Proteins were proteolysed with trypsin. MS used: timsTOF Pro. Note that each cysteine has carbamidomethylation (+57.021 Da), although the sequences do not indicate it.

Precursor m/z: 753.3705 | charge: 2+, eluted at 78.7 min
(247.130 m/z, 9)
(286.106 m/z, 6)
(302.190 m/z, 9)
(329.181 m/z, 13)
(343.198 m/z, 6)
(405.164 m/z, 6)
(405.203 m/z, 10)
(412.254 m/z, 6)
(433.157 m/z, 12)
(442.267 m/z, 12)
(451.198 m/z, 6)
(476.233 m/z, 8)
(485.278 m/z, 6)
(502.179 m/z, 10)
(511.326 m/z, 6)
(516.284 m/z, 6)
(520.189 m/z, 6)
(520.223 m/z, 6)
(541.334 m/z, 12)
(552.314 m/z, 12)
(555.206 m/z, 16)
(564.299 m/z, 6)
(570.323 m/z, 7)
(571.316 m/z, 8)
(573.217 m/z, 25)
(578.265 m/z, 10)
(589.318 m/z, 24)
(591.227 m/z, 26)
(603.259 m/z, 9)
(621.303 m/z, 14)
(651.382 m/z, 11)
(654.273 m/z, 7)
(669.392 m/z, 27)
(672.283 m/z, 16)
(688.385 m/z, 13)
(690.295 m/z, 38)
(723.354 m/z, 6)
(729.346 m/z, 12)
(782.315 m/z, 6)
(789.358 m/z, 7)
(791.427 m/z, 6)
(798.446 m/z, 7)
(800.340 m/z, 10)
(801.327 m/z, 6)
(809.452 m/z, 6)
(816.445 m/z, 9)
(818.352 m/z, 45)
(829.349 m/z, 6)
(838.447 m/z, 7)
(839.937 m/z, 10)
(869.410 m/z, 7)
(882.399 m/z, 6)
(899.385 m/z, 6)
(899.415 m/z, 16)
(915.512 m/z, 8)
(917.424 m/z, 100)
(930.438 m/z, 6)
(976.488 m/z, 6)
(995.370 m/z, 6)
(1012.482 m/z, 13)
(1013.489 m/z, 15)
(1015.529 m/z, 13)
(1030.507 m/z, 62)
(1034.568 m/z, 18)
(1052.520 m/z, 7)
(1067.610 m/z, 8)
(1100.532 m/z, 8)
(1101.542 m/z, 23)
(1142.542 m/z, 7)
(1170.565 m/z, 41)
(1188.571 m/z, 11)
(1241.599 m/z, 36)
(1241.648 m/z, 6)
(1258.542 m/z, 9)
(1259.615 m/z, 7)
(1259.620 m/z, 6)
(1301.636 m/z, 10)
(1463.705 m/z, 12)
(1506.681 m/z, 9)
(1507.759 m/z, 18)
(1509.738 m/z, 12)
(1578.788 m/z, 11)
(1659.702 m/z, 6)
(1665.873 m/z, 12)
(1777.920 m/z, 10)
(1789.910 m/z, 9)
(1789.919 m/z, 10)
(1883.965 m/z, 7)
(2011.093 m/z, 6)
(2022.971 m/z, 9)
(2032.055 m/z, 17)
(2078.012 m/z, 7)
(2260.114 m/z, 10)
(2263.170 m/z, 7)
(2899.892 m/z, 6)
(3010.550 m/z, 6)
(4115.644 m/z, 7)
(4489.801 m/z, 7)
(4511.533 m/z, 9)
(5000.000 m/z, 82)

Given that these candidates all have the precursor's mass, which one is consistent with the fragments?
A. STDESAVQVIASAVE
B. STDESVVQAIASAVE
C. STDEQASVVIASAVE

The answer is A. In terms of matched b and y ions, the counts are 17 for A, 11 for B and 12 for C.

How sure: confident
Annotated peaks: {"y2": 247.130, "b3-18": 286.106, "internal ASAV": 329.181, "internal IASA": 343.198, "a4": 405.164, "y4": 405.203, "internal QVIA": 412.254, "b4": 433.157, "y5": 476.233, "b5-18": 502.179, "b5": 520.189, "y6-18": 571.316, "b6-18": 573.217, "y6": 589.318, "b6": 591.227, "b7-18": 672.283, "y7": 688.385, "b7": 690.295, "y8-18": 798.446, "b8-18": 800.340, "b8-17": 801.327, "y8": 816.445, "b8": 818.352, "b9-18": 899.415, "y9": 915.512, "b9": 917.424, "b10-17": 1013.489, "b10": 1030.507, "b11": 1101.542, "b12-18": 1170.565, "b12": 1188.571, "b13-18": 1241.599, "b13": 1259.615}